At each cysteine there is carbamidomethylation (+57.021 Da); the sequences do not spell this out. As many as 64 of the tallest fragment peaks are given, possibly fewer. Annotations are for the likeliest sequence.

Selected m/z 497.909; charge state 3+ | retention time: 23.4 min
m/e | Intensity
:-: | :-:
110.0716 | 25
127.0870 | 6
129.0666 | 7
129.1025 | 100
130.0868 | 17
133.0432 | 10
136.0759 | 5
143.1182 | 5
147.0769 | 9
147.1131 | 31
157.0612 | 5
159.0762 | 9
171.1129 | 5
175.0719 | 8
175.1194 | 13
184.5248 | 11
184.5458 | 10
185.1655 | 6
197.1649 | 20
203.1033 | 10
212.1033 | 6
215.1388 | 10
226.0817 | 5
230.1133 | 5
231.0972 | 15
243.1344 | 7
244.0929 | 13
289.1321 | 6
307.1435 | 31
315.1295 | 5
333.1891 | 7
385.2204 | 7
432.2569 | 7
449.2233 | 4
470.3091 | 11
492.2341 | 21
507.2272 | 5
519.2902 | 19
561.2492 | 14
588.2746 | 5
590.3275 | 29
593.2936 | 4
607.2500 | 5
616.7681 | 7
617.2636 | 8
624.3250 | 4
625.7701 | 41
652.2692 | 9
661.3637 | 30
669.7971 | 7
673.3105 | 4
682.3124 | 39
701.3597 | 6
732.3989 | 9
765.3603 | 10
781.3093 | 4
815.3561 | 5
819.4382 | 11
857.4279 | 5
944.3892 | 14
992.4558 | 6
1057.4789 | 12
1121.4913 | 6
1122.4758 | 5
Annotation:
| m/z | ion |
|---|---|
| 147.1131 | y1 |
| 307.1435 | y2 |
| 507.2272 | y4 |
| 992.4558 | y8 |
| 1121.4913 | y9 |
| 561.2492 | y9²⁺ |
| 625.7701 | y10²⁺ |
| 682.3124 | y11²⁺ |
| 593.2936 | b10²⁺ |
| 673.3105 | b11²⁺ |
| 129.1025 | y1-H2O |
| 130.0868 | y1-NH3 |
| 289.1321 | y2-H2O |
| 616.7681 | y10-H2O²⁺ |
| 617.2636 | y10-NH3²⁺ |
| 492.2341 | precursor-NH3³⁺ |
| 133.0432 | imm. C(cam) |
Suggested sequence: KIEEAEREAECK (firm)
Calculated monoisotopic mass: 1490.7035 Da; Matched intensity: 44%; Cleavages seen: 7 of 11; From protein: Ubiquitin-associated protein 1 (UBAP1, Q9NZ09); Taxon: Homo sapiens; Neutral mass: 1490.705 Da; Order not fixed by the main ion series: A5-E8, A9-E10

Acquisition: Taxon: Homo sapiens. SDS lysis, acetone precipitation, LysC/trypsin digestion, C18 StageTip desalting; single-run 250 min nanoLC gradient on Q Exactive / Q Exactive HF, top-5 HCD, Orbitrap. Sample conditions: material: high-grade serous ovarian tumour tissue; clinical group: high-grade serous ovarian cancer. Enzyme used for proteolysis: trypsin. Ions fragmented via HCD.